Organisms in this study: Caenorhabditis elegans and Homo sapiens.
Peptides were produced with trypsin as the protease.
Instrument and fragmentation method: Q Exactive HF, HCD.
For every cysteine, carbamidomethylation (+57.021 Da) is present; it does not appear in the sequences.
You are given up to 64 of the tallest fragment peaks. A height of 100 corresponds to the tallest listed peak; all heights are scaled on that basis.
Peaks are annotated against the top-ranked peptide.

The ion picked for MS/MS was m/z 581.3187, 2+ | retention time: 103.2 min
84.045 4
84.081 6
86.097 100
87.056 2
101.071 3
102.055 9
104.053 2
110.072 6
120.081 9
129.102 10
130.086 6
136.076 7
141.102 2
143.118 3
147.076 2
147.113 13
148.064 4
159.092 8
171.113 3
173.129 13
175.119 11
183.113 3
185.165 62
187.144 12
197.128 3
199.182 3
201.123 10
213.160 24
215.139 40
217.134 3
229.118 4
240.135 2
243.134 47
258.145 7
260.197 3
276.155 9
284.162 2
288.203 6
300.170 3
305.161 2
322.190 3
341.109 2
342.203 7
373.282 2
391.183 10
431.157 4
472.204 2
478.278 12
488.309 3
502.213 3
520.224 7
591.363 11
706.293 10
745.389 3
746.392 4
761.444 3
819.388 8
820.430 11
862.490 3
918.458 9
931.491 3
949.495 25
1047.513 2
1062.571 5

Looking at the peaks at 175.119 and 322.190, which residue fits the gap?
The two peaks differ by 147.071; this matches phenylalanine (F), residue mass 147.068.

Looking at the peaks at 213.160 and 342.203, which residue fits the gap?
Observed difference: 129.043. Matching residue: glutamate (E). Residue mass: 129.043.

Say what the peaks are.
y1+ 175.12, y2+ 322.19, y4+ 478.28, y5+ 591.36, y7+ 820.43, b2+ 213.16, b3+ 342.20, y2-NH3+ 305.16, a2+ 185.17, internal-IG-CO 143.12, internal-IG 171.11, internal-DI-CO 201.12, internal-LE-CO 215.14, internal-DI 229.12, internal-LE 243.13, internal-LEND 472.20, Imm-E-H2O 84.05, Imm-L/I 86.10, Imm-N 87.06, Imm-E 102.06, Imm-F 120.08

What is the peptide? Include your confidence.
VLENDIGVFR
Estimated confidence: very strong, 99%

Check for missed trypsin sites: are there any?
Missed cleavages: none.

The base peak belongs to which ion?
m/z: 86.097 | Ion: Imm-L/I | Description: the immonium ion of leucine or isoleucine